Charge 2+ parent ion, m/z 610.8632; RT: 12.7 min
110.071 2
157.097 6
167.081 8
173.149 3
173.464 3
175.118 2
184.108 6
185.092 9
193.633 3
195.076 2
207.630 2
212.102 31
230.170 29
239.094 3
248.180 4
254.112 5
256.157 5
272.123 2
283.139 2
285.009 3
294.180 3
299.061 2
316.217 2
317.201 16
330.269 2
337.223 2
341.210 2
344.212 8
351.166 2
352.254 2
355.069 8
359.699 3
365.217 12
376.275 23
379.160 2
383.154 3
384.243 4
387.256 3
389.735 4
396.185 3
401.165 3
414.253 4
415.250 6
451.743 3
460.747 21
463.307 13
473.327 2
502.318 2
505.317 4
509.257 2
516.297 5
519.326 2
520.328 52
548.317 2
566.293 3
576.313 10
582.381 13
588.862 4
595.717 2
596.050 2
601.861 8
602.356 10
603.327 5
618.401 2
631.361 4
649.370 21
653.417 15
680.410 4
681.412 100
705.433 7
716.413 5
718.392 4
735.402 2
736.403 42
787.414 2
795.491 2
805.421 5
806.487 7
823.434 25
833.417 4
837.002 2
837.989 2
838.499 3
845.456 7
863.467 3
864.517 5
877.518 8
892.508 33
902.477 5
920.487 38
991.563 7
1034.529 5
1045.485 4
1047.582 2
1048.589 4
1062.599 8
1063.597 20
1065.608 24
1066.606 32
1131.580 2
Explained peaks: y1+ at 376.28, y2+ at 505.32, y3+ at 618.40, y4+ at 705.43, y5+ at 806.49, y6+ at 877.52, b1+ at 344.21, b2+ at 415.25, b3+ at 516.30, b4+ at 603.33, b5+ at 716.41, b6+ at 845.46, a1+ at 316.22, a2+ at 387.26, precursor-H2O++ at 601.86, precursor-NH3++ at 602.36, whole tag at 230.17
Plausible peptides:
  [TMT6plex]-NATSLEK[TMT6plex]: fairly confident
Mods: a TMT 6/10/11-plex tag on the N-terminus and a TMT 6/10/11-plex tag on K7; Elemental formula: C47[13C]8H95N11[15N]2O17; Calculated monoisotopic mass: 1219.7178 Da; Cleavages seen: 6 of 6; Protein match: MMS19 nucleotide excision repair protein (CTHT_0009200, G0S092); Species: Chaetomium thermophilum; Precursor neutral mass: 1219.712 Da; Order not shown by the fragments: none

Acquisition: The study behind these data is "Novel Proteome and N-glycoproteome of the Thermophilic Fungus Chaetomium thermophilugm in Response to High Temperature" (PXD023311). Taxonomy: Thermochaetoides thermophila. The sample: strain: CGMCC 3.17990; material: mycelium; medium: CCM medium; time: 3 days growth; temperature: 30, 50 and 55 °C mixed in one TMT set; fraction: 18. Digestion: trypsin. Run on Q Exactive Plus, fragmented with HCD.